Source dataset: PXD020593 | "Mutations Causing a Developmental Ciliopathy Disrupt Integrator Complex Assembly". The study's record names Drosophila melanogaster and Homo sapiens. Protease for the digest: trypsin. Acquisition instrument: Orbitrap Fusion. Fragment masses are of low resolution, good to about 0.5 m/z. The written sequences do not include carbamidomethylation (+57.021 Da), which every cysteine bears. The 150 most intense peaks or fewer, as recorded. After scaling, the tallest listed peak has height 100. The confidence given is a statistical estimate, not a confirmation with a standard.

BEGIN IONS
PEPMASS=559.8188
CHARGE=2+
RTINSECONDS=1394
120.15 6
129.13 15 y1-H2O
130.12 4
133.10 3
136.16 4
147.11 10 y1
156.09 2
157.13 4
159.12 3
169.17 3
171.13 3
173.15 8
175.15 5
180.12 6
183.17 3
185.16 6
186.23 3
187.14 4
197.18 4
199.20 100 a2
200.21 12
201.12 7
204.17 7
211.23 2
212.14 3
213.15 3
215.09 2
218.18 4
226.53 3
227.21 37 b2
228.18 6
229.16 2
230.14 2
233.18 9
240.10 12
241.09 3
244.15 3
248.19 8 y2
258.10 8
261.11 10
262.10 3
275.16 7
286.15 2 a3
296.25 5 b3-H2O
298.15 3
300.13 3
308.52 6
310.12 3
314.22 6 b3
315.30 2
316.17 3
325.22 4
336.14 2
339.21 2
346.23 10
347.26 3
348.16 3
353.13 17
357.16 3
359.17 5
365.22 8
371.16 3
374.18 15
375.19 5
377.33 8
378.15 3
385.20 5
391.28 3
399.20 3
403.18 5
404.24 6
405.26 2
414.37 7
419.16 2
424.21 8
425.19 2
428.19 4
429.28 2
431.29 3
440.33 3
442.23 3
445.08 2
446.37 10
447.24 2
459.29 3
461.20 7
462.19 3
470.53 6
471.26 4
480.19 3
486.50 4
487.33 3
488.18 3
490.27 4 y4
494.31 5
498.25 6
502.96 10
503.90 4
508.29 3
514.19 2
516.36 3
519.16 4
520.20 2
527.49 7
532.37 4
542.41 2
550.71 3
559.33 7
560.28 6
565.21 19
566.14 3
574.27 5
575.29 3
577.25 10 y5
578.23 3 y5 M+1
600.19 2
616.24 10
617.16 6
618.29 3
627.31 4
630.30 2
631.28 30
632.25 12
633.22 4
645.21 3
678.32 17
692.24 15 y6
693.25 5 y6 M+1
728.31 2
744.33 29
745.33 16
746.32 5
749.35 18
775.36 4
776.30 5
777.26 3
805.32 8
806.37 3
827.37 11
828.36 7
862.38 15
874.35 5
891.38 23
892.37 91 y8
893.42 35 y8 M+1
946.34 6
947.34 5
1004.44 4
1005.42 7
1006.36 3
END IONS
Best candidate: LISIDSLETK
Posterior probability: 0.99
Runners-up: n/a
Mods: none; Monoisotopic mass: 1117.6231 Da; Error: -0.0 ppm; Bonds covered: 7 of 9; Source protein: Borealin (borr, Q9VLD6); Location: 34-43; Precursor neutral mass: 1117.623 Da